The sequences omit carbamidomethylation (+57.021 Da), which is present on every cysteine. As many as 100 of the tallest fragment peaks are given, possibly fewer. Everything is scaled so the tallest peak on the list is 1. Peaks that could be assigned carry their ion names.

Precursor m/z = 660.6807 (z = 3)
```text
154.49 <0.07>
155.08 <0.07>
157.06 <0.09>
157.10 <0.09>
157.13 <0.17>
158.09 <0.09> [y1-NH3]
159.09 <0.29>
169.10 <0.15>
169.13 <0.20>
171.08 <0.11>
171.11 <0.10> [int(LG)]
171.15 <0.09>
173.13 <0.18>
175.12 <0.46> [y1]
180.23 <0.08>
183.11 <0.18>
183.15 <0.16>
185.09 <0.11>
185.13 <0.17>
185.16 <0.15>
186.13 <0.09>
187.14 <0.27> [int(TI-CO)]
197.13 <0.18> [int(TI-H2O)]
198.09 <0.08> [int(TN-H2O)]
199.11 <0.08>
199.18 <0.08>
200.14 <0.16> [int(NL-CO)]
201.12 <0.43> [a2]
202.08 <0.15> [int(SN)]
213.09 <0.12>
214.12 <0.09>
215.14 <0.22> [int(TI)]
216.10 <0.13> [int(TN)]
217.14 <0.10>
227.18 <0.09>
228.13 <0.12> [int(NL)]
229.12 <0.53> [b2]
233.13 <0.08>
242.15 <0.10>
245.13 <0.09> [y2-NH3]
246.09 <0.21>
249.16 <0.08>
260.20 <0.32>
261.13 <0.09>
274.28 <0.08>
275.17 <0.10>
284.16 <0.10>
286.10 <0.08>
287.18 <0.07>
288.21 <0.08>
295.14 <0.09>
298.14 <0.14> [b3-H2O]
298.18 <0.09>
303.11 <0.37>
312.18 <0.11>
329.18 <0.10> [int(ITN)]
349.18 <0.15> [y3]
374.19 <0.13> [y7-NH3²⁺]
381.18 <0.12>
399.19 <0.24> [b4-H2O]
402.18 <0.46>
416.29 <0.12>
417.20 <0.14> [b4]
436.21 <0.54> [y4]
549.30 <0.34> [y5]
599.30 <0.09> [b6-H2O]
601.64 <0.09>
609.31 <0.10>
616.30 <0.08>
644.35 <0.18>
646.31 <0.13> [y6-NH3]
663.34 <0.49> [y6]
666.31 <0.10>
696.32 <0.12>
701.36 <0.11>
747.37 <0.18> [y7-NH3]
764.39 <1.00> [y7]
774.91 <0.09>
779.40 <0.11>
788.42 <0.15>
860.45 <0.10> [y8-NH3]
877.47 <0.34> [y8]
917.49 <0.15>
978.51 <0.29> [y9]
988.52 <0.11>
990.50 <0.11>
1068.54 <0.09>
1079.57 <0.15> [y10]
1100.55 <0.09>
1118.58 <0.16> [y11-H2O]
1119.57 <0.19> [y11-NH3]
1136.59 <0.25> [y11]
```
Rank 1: LDSTISNLGTTITNLSSSR (confidence 99%)
Elemental formula: C81H142N24O33
Theoretical neutral mass: 1979.0171 Da
Matched intensity: 52%
Backbone bonds with an ion: 12 of 18
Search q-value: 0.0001

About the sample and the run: Taxonomy: Cupriavidus metallidurans CH34. Experimental condition: medium: Tris-buffered mineral salt medium with sodium gluconate. Protease: trypsin. MS instrument: Orbitrap Exploris 480 | fragmentation: HCD.